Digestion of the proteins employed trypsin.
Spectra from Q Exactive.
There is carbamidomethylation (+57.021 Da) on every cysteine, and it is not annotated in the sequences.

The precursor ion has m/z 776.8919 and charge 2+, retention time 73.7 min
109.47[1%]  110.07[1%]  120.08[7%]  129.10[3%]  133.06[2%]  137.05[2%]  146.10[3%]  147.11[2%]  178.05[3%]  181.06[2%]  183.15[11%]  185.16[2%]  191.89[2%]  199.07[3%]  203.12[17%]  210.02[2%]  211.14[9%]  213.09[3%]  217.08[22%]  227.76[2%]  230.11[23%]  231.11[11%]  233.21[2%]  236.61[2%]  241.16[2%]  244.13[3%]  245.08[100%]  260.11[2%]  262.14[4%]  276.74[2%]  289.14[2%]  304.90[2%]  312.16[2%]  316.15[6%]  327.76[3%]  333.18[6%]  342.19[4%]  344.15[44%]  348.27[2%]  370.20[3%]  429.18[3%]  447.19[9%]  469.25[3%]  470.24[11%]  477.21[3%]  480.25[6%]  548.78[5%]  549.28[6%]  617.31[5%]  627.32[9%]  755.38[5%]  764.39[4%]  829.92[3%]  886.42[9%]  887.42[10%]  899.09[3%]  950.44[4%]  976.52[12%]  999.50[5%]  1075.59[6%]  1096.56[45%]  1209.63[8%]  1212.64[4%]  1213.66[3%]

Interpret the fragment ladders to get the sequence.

The precursor appears at m/z 776.8919 with charge 2+; its neutral mass is 1551.769 Da.

The y ions, taken from the C-terminus, build up from water plus a proton (19.018):
y1 147.11: +128.09 = K
y2 262.14: +115.03 = D
y3 333.18: +71.04 = A
y4 480.25: +147.07 = F
y5 627.32: +147.07 = F
y6 755.38: +128.06 = Q
y7 886.42: +131.04 = M
y8 999.50: +113.08 = L/I
y9 1096.56: +97.06 = P
y10 1209.63: +113.07 = L/I
From the last y ion up to MH+: 343.15 = an unread stretch

b series read N-terminus first; origin at a proton (1.007):
b2 245.08: +244.07 = a gap that may be D + E, or M(+15.99) + P (this step gives no order)
b3 344.15: +99.07 = V

Putting the steps together: <gap 244.07>VLPLMQFFADK. This is not a full sequence. L stands for leucine or isoleucine, which have the same mass.

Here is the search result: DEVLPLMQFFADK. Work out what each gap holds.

- DE: calculated 244.070, observed 244.07
Calculated mass 1551.764 Da; observed 1551.769 Da.

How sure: 0.99
Peak identities:
245.08 b(2)
1096.56 y(9)
344.15 b(3)
217.08 a(2)
470.24 internal PLMQ
183.15 internal LP-CO
627.32 y(5)
211.14 internal LP
886.42 y(7)
1209.63 y(10)
120.08 immonium F
316.15 a(3)
549.28 y(9)++ M+1
333.18 y(3)
480.25 y(4)
617.31 internal PLMQF
999.50 y(8)
548.78 y(9)++
755.38 y(6)
764.39 internal PLMQFF
342.19 internal PLM
262.14 y(2)
244.13 y(2)-H2O
129.10 y(1)-H2O
260.11 internal MQ
147.11 y(1)